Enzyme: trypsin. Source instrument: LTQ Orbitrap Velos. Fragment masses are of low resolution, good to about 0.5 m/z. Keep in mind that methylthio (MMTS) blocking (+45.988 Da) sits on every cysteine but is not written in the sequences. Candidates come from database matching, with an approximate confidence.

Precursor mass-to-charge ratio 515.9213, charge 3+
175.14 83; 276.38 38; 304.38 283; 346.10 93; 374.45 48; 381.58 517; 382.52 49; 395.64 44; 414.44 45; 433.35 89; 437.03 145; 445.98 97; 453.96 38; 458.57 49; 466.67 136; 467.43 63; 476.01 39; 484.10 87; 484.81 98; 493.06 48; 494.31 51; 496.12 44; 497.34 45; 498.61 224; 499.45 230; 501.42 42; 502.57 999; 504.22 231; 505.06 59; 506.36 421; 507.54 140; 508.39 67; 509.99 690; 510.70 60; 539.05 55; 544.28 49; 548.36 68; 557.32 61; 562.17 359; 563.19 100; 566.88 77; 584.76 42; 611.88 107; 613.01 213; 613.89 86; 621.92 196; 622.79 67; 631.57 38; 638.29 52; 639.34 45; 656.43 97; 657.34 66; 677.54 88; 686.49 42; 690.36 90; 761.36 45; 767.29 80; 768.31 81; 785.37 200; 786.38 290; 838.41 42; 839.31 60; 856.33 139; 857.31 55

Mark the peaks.
ion	m/z
y1 +R	175.14
y2 +E	304.38
y3 +E	433.35
y4 +E	562.17
y5 +K	690.36
y6 +A	761.36
y6^2	381.58
y7^2 +E	445.98
y9^2 +IE	566.88
b5	656.43
b6 +E	785.37
b7 +A	856.33
b9^2 +KE	557.32
b10^2 +E	621.92
b11^2 +E	686.49
y4-H2O	544.28
b10-H2O^2	613.01
b11-H2O^2	677.54
precursor-H2O^3	509.99
y4 13C	563.19
b7 13C	857.31

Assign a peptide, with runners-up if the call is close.
QREIEEAKEEER
Probability: 99%

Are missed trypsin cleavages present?
n = 2; after R2 and K8.

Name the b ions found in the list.
b5, b6, b7, b9, b10 and b11.

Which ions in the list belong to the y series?
y1, y2, y3, y4, y5, y6, y7 and y9.

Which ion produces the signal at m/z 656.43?
m/z 656.43 is due to b5, that is, the first 5 residues (QREIE), charge 1+.